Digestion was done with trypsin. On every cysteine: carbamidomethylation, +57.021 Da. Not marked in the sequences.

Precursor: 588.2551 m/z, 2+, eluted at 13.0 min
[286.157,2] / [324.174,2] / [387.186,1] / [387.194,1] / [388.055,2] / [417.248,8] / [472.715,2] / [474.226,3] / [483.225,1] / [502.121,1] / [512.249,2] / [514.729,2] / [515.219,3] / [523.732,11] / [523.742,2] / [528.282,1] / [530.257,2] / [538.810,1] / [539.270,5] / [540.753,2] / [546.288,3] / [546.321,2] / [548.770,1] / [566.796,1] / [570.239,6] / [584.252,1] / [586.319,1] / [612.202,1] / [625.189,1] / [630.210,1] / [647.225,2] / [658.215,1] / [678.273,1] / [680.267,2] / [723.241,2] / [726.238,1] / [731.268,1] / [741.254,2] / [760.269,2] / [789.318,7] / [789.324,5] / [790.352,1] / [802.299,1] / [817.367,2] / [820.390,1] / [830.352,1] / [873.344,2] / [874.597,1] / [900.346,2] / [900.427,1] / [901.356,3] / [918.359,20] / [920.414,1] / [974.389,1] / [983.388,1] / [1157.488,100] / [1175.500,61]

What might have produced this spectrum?
EKEY[Phospho]EIER - firm, 99%

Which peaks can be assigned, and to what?
1175.500 is precursor; 918.359 is y6; 523.732 is y7^2+; 417.248 is y3; 789.318 is y5; 515.219 is y7-17^2+; 546.288 is y4; 514.729 is y7-18^2+; 741.254 is b5-18; 900.346 is y6-18; 528.282 is y4-18; 387.186 is b3; 612.202 is b4-18; 630.210 is b4; 502.121 is int EY[Phospho]E